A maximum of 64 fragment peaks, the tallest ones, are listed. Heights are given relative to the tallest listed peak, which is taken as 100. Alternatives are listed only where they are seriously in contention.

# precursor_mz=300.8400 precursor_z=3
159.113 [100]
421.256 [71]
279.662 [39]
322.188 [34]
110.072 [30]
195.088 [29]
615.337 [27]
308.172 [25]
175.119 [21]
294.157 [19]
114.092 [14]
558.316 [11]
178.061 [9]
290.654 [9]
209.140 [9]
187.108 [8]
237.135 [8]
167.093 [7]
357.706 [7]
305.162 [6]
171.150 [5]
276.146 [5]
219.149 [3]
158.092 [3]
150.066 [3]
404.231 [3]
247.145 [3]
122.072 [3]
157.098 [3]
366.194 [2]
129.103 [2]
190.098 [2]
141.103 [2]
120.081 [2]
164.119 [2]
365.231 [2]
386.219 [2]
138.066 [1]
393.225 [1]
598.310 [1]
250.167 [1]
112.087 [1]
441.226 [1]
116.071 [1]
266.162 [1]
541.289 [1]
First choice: SVVGHVFR
Certainty: confident
PTMs: none; Formula: C41H65N13O10; Calculated monoisotopic mass: 899.4977 Da; Share of listed intensity explained: 88%; Cleavages seen: 6 of 7; Residues whose order the peaks leave open: S1-V2
Assignments:
159.113: a2
421.256: y3
279.662: y4^2
322.188: y2
110.072: H immonium
195.088: internal GH
615.337: y5
308.172: y5^2
175.119: y1
294.157: internal VGH
558.316: y4
209.140: internal HV-28
187.108: b2
237.135: internal HV
167.093: internal GH-28
357.706: y6^2
305.162: y2-17
219.149: internal VF-28
158.092: y1-17
404.231: y3-17
247.145: internal VF
157.098: internal VG
129.103: internal VG-28
120.081: F immonium
393.225: internal VVGH
598.310: y5-17
112.087: R-17 immonium
441.226: internal GHVF
541.289: y4-17

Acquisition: Derived from Homo sapiens. Fragment ions were generated by HCD.